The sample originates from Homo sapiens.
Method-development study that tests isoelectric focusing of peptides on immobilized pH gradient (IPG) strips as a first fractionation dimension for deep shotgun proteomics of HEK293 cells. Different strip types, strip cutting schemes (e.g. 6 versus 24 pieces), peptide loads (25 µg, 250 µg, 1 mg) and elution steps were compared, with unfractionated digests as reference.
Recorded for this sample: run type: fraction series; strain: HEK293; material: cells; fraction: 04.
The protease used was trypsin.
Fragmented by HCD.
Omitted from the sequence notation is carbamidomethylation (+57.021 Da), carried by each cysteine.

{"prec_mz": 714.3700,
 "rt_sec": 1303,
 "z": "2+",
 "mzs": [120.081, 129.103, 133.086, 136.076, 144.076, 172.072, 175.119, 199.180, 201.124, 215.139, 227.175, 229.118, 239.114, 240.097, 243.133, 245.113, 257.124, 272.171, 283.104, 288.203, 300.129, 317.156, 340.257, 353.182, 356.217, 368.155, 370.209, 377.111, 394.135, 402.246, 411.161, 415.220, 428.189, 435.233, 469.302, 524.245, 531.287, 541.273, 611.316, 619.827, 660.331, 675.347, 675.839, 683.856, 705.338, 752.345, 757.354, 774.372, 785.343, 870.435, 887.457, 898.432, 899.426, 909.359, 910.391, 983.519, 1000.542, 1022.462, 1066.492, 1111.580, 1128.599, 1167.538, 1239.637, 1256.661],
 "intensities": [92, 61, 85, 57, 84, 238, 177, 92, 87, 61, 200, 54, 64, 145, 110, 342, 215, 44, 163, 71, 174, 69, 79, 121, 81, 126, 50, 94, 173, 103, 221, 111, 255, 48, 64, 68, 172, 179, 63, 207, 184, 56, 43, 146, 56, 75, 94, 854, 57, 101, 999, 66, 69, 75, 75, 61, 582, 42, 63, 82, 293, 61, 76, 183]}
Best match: [Carbamyl]-QQQLLNEENLR (near certain, 99%)
Formula: C58H98N20O22; Calculated monoisotopic mass: 1426.7165 Da; Bond coverage: 10 of 10; Order not fixed by the main ion series: none
Fragment ions:
144.08: a1
172.07: b1
175.12: y1
199.18: int LL-CO
227.18: int LL
257.12: int QQ
283.10: b2-NH3
288.20: y2
300.13: b2
370.21: int QQL
402.25: y3
411.16: b3-NH3
428.19: b3
524.25: b4-NH3
531.29: y4
541.27: b4
619.83: y10-H2O++
660.33: y5
757.35: y6-NH3
774.37: y6
870.44: y7-NH3
887.46: y7
983.52: y8-NH3
1000.54: y8
1111.58: y9-NH3
1128.60: y9
1239.64: y10-NH3
1256.66: y10